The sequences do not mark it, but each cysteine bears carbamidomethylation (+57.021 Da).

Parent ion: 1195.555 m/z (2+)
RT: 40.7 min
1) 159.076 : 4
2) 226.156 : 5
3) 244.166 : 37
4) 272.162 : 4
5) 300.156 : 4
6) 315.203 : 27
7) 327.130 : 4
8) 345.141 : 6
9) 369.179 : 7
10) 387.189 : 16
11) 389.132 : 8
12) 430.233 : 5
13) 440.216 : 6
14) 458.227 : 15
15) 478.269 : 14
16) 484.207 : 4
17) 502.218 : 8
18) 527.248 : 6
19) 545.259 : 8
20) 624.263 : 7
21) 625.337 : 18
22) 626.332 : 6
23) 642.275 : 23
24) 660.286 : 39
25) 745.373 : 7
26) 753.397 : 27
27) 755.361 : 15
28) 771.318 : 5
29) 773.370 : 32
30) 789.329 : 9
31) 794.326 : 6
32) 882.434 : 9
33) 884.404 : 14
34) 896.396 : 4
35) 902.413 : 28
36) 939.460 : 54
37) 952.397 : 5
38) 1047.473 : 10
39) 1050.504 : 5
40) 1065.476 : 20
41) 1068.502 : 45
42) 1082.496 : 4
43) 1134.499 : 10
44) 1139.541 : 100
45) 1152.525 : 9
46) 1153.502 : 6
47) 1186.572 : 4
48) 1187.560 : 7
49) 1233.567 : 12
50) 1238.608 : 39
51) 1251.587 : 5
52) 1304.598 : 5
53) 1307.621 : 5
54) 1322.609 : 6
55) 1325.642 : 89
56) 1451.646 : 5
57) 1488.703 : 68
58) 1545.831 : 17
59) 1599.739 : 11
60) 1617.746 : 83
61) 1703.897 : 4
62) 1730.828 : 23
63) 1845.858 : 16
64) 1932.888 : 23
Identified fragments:
  159.076 b2
  226.156 y2-H2O
  244.166 y2
  272.162 b3
  300.156 internal-ALD
  315.203 y3
  369.179 b4-H2O
  387.189 b4
  389.132 internal-DASD
  430.233 a5
  440.216 b5-H2O
  458.227 b5
  478.269 y4
  527.248 b6-H2O
  545.259 b6
  625.337 y5
  642.275 b7-H2O
  660.286 b7
  745.373 a8
  753.397 y7
  755.361 b8-H2O
  773.370 b8
  882.434 y8
  884.404 b9-H2O
  902.413 b9
  939.460 y9
  1047.473 b10-H2O
  1065.476 b10
  1068.502 y10
  1134.499 b11-H2O
  1139.541 y11
  1233.567 b12-H2O
  1238.608 y12
  1251.587 b12
  1304.598 b13-H2O
  1307.621 y13-H2O
  1322.609 b13
  1325.642 y13
  1451.646 b14
  1488.703 y14
  1599.739 y15-H2O
  1617.746 y15
  1730.828 y16
  1845.858 y17
  1932.888 y18
Candidate peptides:
  SALDASDIEYSVAEGEGAFYAPK (0.99)
Formula: C106H156N24O39
Calculated monoisotopic mass: 2389.0962 Da
Share of listed intensity explained: 89%
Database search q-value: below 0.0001
Measured neutral mass: 2389.095 Da

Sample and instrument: Sample from Ferrimicrobium acidiphilum DSM 19497. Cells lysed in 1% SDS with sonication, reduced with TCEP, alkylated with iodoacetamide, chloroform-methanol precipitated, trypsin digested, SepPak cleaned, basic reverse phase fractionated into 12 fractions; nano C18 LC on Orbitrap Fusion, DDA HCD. The enzyme used for digestion was trypsin. Instrument = Orbitrap Fusion; fragmentation = HCD.